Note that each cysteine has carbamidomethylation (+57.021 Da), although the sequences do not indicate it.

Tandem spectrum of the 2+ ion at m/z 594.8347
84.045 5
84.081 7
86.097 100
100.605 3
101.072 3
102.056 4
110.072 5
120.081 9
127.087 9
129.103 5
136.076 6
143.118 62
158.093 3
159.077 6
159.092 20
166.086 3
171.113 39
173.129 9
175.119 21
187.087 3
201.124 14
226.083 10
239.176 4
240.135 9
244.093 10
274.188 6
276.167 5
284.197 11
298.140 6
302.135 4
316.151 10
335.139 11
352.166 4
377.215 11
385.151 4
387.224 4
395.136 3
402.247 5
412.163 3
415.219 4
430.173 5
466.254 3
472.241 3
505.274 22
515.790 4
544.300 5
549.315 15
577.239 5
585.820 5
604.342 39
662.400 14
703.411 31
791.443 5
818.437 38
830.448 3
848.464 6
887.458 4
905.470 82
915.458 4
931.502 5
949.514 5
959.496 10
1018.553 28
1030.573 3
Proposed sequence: GILSDVVQTTR (prob. 0.99)
Modified residues: none
Formula: C50H89N15O18
Mass error: +3.2 ppm
Share of listed intensity explained: 69%
Peptide ends: one end was not made by the enzyme
Peaks accounted for: {"84.045": "immonium Q-NH3", "86.097": "immonium L/I", "101.072": "immonium Q", "143.118": "a2", "158.093": "y1-NH3", "171.113": "b2", "173.129": "int LS-CO", "175.119": "y1", "201.124": "int LS", "276.167": "y2", "284.197": "b3", "298.140": "int LSD-H2O", "302.135": "int SDV", "316.151": "int LSD", "377.215": "y3", "415.219": "int LSDV", "505.274": "y4", "604.342": "y5", "703.411": "y6", "818.437": "y7", "887.458": "y8-H2O", "905.470": "y8", "1018.553": "y9"}

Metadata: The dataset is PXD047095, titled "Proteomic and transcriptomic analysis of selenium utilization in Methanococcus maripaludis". Taxonomy: Methanococcus maripaludis. Cell pellets lysed in urea/thiourea, reduced with DTT, alkylated with iodoacetamide, trypsin digested, ZipTip C18 desalted; nanoLC on Acclaim PepMap C18 with label-free DDA on a Q Exactive HF via NanoMate. Sample conditions: strain: JJ (DSM 2067); genome: CP026606; material: cells; medium: McSe medium. Protease used: trypsin. Fragmentation by HCD.